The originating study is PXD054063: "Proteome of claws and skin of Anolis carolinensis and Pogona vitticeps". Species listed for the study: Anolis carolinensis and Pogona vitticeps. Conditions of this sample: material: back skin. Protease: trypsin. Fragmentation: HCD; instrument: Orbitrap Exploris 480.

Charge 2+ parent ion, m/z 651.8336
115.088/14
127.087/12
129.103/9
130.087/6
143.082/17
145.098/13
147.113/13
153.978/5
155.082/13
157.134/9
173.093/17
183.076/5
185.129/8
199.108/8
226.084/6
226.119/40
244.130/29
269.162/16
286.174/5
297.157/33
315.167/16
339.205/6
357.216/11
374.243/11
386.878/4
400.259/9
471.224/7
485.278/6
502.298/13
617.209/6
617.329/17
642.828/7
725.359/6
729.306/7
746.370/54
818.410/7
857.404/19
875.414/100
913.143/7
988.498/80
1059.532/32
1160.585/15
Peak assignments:
  147.113 y1+
  374.243 y3+
  502.298 y4+
  617.329 y5+
  746.370 y6+
  875.414 y7+
  988.498 y8+
  1059.532 y9+
  1160.585 y10+
  143.082 b2+
  244.130 b3+
  315.167 b4+
  129.103 y1-H2O+
  130.087 y1-NH3+
  357.216 y3-NH3+
  485.278 y4-NH3+
  857.404 y7-H2O+
  226.119 b3-H2O+
  297.157 b4-H2O+
  115.088 a2+
  642.828 precursor-H2O++
  145.098 internal-AT-CO
  155.082 internal-AT-H2O
  157.134 internal-AL-CO
  173.093 internal-AT
  185.129 internal-AL
  471.224 internal-DQNI
Matches:
- AATALEEDQNIK - very strong
PTMs: none
Formula: C54H91N15O22
Share of listed intensity explained: 85%
Protein match: Titin (TTN, A0ABM5EUM0)
Residues: 34056-34067
Organism: Pogona vitticeps
Residues whose order the peaks leave open: N10-I11